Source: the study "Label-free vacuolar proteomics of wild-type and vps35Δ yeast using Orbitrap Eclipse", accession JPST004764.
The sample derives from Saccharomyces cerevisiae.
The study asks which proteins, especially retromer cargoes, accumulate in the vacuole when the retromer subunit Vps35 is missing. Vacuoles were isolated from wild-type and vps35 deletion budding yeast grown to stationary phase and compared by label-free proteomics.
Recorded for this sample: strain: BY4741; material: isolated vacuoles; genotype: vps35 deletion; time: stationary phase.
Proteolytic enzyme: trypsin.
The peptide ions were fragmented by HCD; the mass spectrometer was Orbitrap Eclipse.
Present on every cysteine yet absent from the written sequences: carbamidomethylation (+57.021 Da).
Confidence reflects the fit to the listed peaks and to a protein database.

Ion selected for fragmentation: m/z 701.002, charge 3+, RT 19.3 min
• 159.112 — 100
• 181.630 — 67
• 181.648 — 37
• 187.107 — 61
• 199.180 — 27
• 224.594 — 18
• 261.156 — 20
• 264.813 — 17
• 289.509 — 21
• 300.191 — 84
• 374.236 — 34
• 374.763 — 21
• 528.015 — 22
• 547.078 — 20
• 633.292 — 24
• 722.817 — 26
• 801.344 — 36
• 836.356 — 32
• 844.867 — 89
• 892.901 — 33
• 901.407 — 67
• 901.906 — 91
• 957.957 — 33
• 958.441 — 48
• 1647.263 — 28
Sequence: SVIISGTHSDNDHSYNINK
Estimated confidence: good, 90%
Modifications: none
Calculated mass: 2099.9872 Da
Intensity explained: 64%
Backbone bonds with an ion: 6 of 18
Protein match: GTPase-activating protein BEM2/IPL2 (BEM2, P39960)
Location: 1768-1786
Neutral mass: 2099.984 Da
Peak labels: 159.112 -> a(2), 901.906 -> y(16)++ iso1, 844.867 -> y(15)++, 300.191 -> b(3), 901.407 -> y(16)++, 187.107 -> b(2), 801.344 -> y(14)++, 374.236 -> y(3), 892.901 -> y(16)-NH3++, 957.957 -> y(17)++, 836.356 -> y(15)-NH3++, 261.156 -> y(2)